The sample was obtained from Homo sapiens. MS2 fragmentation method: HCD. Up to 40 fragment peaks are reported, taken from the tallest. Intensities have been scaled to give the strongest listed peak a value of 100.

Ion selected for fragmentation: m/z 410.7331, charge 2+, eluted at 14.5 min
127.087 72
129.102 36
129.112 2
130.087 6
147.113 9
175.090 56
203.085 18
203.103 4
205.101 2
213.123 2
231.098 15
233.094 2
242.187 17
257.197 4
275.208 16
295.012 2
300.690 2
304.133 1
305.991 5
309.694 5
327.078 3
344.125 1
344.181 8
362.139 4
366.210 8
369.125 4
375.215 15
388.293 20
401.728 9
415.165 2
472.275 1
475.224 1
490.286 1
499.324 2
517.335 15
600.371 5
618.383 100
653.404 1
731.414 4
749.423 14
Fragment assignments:
129.102	y(1)-H2O
130.087	y(1)-NH3
147.113	y(1)
175.090	a(2)
203.085	b(2)
203.103	internal TE-CO
205.101	internal MT-CO
231.098	internal TE
233.094	internal MT
242.187	internal LK
257.197	y(2)-H2O
275.208	y(2)
300.690	y(5)-H2O(2+)
304.133	b(3)
309.694	y(5)(2+)
344.125	internal MTE-H2O
344.181	internal TEL
362.139	internal MTE
366.210	y(6)-H2O(2+)
375.215	y(6)(2+)
388.293	y(3)
401.728	precursor-H2O(2+)
415.165	b(4)-H2O
472.275	internal TELK
475.224	internal MTEL
499.324	y(4)-H2O
517.335	y(4)
600.371	y(5)-H2O
618.383	y(5)
731.414	y(6)-H2O
749.423	y(6)
Candidate: AMTELKK (99%)
Elemental formula: C35H65N9O11S
Monoisotopic mass: 819.4524 Da
Precursor error: -0.9 ppm
Matched intensity: 81%
Source protein: Ceramide transfer protein (CERT1, Q9Y5P4)
Protein positions: 294-300
Organism: Homo sapiens
Stretches of unproven order: none